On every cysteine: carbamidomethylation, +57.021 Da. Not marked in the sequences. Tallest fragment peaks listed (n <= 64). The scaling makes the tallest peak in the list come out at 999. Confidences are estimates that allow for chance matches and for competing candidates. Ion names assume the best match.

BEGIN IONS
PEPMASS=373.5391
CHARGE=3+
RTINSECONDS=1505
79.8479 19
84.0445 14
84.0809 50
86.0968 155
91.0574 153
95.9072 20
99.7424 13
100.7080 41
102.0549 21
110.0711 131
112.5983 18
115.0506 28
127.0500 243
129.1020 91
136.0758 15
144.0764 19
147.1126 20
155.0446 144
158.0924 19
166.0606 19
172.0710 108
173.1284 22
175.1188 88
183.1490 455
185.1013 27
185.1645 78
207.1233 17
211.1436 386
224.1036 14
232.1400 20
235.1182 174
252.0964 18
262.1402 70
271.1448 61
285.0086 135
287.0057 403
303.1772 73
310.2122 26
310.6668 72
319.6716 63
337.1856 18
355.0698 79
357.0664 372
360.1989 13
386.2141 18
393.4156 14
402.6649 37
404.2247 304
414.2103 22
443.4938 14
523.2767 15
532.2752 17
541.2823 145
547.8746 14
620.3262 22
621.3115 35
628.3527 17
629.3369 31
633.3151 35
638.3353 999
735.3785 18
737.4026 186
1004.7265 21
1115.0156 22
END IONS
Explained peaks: 175.1188 -> y1 | 232.1400 -> y2 | 303.1772 -> y3 | 404.2247 -> y4 | 541.2823 -> y5 | 271.1448 -> y5^2 | 638.3353 -> y6 | 319.6716 -> y6^2 | 737.4026 -> y7 | 172.0710 -> b2 | 158.0924 -> y1-NH3 | 386.2141 -> y4-H2O | 523.2767 -> y5-H2O | 262.1402 -> y5-H2O^2 | 620.3262 -> y6-H2O | 621.3115 -> y6-NH3 | 310.6668 -> y6-H2O^2 | 360.1989 -> y7-H2O^2 | 155.0446 -> b2-NH3 | 252.0964 -> b3-NH3 | 144.0764 -> a2 | 183.1490 -> internal PI-CO | 207.1233 -> internal PH-CO | 211.1436 -> internal PI | 235.1182 -> internal PH | 310.2122 -> internal PIV | 86.0968 -> imm L/I | 110.0711 -> imm H
Peptide candidates:
* GNPIVPHTAGR (prob. 0.99)
Calculated monoisotopic mass: 1117.5992 Da; Bonds covered: 8 of 10; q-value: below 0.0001; Protein: Putative 40s ribosomal protein S5 (G4V605); Organism: Schistosoma mansoni; Residues whose order the peaks leave open: G1-N2, P3-I4

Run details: Origin (species): Schistosoma mansoni. Reanalysis of shotgun proteomics data from dissected esophageal fragments of adult Schistosoma mansoni worms, aimed at characterising esophageal gland proteins (such as MEG proteins) as potential vaccine antigens. The original design compared esophageal fragments with the posterior male body as a reference proteome. Dissected worm fragments were sonicated, denatured with RapiGest, reduced, alkylated and trypsin-digested; 700 ng of peptides per run were separated over a 90 min gradient on a Q Exactive HF in positive mode with Top16 DDA. Recorded for this sample: material: esophageal fragment of adult worm; time: adult, 45 days after mouse infection. The sample was digested using trypsin. MS instrument: Q Exactive HF.